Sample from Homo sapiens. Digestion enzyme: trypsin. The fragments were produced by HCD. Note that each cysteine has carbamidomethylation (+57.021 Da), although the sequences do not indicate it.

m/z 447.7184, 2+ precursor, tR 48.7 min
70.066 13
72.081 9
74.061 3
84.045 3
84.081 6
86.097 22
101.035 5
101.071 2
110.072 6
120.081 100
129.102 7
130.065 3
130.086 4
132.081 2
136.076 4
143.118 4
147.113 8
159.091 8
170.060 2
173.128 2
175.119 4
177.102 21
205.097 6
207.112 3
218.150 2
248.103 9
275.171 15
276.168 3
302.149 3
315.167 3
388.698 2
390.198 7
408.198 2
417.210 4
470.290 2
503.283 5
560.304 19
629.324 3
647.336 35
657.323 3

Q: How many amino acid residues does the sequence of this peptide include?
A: Number of residues: 9.

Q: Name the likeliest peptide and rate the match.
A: [+43.0058]-GFSGLDGAK 0.99

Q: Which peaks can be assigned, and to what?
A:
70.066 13 ?
72.081 9 ?
74.061 3 ?
84.045 3 ?
84.081 6 Imm-K-NH3
86.097 22 Imm-L/I
101.035 5 b(1)+
101.071 2 ?
110.072 6 ?
120.081 100 Imm-F
129.102 7 y(1)-H2O+
130.065 3 ?
130.086 4 y(1)-NH3+
132.081 2 ?
136.076 4 ?
143.118 4 ?
147.113 8 y(1)+
159.091 8 ?
170.060 2 ?
173.128 2 ?
175.119 4 ?
177.102 21 ?
205.097 6 ?
207.112 3 ?
218.150 2 y(2)+
248.103 9 b(2)+
275.171 15 y(3)+
276.168 3 ?
302.149 3 ?
315.167 3 y(7)-H2O++
388.698 2 y(8)-H2O++
390.198 7 y(4)+
408.198 2 ?
417.210 4 ?
470.290 2 ?
503.283 5 y(5)+
560.304 19 y(6)+
629.324 3 y(7)-H2O+
647.336 35 y(7)+
657.323 3 ?

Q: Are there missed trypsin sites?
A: No missed sites.